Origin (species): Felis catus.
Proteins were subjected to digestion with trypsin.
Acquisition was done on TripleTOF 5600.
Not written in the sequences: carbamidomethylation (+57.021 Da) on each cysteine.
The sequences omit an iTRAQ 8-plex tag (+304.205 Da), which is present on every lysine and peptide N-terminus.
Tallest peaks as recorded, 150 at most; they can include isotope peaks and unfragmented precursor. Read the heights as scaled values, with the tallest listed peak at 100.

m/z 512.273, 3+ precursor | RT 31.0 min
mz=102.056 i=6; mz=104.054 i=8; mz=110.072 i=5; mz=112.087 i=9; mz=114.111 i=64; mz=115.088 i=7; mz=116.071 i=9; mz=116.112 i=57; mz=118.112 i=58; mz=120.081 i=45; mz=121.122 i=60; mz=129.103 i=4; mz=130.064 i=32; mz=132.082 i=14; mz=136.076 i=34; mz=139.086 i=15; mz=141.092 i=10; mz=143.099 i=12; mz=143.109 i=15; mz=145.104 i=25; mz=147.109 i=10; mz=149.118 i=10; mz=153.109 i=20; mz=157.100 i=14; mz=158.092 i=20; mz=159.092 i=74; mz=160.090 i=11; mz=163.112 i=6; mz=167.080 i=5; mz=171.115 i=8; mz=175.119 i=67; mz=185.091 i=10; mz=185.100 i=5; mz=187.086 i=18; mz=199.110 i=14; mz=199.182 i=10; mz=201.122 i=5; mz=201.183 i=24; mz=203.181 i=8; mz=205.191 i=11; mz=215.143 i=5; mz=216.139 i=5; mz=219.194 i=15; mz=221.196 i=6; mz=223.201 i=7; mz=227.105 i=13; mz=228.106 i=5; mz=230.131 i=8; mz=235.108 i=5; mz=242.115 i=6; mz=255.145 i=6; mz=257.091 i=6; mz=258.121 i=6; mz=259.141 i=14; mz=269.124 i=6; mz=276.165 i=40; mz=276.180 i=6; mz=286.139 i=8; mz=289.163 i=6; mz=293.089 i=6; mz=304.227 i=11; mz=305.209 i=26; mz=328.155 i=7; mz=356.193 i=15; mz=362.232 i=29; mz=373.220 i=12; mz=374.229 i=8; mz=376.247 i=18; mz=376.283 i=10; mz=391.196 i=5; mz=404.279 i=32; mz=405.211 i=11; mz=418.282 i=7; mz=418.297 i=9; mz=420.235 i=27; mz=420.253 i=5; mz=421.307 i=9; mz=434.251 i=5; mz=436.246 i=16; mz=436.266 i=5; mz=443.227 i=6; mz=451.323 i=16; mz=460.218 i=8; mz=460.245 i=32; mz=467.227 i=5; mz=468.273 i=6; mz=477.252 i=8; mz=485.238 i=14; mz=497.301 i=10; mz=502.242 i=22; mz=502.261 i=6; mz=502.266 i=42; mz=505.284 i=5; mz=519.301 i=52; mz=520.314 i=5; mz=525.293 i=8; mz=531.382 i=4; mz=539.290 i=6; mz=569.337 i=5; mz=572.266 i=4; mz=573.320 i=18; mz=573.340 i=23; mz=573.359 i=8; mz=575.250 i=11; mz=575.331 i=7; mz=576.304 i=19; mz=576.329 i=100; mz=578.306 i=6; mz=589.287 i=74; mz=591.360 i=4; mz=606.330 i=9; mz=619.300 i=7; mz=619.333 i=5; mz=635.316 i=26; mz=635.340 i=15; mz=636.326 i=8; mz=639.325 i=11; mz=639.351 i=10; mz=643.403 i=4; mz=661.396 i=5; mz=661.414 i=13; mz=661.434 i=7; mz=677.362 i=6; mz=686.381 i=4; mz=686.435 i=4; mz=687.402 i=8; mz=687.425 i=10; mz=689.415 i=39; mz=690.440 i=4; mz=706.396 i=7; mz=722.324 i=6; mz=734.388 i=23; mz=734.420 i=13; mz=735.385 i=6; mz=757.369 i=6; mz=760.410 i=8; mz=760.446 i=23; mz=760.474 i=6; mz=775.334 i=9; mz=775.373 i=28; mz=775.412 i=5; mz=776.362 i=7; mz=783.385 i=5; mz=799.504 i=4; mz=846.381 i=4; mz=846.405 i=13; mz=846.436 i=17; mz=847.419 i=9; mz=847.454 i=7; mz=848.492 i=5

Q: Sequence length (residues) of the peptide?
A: 11 residues long.

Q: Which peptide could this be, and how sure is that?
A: VDGIAWSPETR
Probability: 0.99

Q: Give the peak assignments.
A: imm. E (102.056), imm. R-NH3 (112.087), reporter (114.111), reporter (116.112), reporter (118.112), reporter (121.122), y1-NH3 (158.092), imm. W (159.092), y1 (175.119), y2-NH3 (259.141), y2 (276.165), y5-H2O++ (286.139), tag ion (305.209), a1 (376.283), b1 (404.279), y3 (405.211), y4-NH3 (485.238), y4 (502.261), b2 (519.301), y5-NH3 (572.266), b3 (576.329), y5 (589.287), a4 (661.414), b4 (689.415), y6-H2O (757.369), b5 (760.446), y6 (775.373), y7 (846.405)